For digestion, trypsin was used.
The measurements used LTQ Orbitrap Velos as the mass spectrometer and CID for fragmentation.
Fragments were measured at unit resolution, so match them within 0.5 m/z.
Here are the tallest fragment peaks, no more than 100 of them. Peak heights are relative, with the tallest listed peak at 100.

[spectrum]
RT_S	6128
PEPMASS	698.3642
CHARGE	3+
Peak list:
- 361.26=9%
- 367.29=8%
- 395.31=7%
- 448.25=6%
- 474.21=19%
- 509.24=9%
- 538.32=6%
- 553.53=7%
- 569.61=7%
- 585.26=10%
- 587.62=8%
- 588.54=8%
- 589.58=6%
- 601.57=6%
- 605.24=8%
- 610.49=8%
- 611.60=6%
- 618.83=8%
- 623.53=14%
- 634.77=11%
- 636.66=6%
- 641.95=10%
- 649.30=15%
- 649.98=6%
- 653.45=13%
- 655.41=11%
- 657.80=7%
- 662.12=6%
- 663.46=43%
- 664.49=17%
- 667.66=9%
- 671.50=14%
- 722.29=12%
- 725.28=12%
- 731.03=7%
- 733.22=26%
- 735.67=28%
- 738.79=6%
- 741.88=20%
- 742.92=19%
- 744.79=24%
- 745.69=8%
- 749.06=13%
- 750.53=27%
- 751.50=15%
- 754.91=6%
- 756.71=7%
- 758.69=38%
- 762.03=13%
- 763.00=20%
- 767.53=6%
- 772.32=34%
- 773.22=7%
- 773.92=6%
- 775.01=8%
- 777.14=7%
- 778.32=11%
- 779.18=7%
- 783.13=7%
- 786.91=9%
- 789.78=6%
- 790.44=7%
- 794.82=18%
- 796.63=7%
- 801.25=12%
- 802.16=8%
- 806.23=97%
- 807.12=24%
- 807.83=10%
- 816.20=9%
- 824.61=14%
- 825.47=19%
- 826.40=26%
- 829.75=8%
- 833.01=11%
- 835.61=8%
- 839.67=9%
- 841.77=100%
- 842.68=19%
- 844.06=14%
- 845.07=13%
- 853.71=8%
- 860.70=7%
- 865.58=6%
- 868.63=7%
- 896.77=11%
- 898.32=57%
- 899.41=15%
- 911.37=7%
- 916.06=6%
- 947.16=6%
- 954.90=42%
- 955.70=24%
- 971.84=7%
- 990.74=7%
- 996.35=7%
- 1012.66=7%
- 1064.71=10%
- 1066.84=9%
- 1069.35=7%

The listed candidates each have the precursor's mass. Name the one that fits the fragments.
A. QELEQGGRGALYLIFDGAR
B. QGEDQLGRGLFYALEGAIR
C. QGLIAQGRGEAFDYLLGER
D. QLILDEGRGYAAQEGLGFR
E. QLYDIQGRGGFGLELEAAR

C, QGLIAQGRGEAFDYLLGER. Count the b and y ions that match: 6 for A, 6 for B, 13 for C, 4 for D and 5 for E.

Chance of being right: 99%
Fragment annotation:
y3+: 361.26
y4+: 474.21
y6+: 750.53
y7+: 865.58
y8+: 1012.66
y13++: 741.88
y14++: 806.23
y15++: 841.77
y16++: 898.32
y17++: 954.90
b8+: 824.61
b13-H2O++: 663.46
y6+ isotope: 751.50